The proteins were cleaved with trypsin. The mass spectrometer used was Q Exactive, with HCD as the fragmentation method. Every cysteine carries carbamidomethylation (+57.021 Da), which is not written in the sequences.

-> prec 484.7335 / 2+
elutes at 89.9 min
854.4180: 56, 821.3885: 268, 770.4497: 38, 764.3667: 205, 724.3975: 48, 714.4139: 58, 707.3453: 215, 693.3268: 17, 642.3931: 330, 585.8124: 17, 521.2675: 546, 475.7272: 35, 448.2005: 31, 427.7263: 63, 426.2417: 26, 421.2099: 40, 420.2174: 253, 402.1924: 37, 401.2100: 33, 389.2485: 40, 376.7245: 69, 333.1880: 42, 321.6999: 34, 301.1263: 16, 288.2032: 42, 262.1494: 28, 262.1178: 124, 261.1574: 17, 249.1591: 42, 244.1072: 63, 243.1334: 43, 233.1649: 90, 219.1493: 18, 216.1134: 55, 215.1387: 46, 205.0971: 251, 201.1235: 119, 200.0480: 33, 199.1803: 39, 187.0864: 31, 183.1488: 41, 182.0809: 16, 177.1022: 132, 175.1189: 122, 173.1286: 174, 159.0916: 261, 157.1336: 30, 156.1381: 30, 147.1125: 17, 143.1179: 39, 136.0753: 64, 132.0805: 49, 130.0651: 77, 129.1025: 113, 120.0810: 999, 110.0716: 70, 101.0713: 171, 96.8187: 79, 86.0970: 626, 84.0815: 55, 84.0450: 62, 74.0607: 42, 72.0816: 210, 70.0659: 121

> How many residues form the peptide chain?
Number of residues: 9.

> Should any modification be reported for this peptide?
No modifications to list.

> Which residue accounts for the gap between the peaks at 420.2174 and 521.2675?
The match is threonine (T): gap 101.0501, residue mass 101.0477.

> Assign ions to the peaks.
175.1189  y1+
262.1494  y2+
333.1880  y3+
420.2174  y4+
521.2675  y5+
707.3453  y6+
764.3667  y7+
821.3885  y8+
205.0971  b2+
262.1178  b3+
448.2005  b4+
402.1924  y8-H2O++
187.0864  b2-H2O+
244.1072  b3-H2O+
177.1022  a2+
475.7272  p-H2O++
301.1263  int. GGW
74.0607  imm(T)
120.0810  imm(F)
159.0916  imm(W)

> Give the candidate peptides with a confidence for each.
FGGWTSASR (very high, 99%)

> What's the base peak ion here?
That peak, m/z 120.0810, is imm(F): the immonium ion of phenylalanine.

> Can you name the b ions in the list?
b2, b3 and b4.

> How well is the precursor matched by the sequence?
The theoretical value, m/z 484.7329, yields a relative error of +1.3 ppm.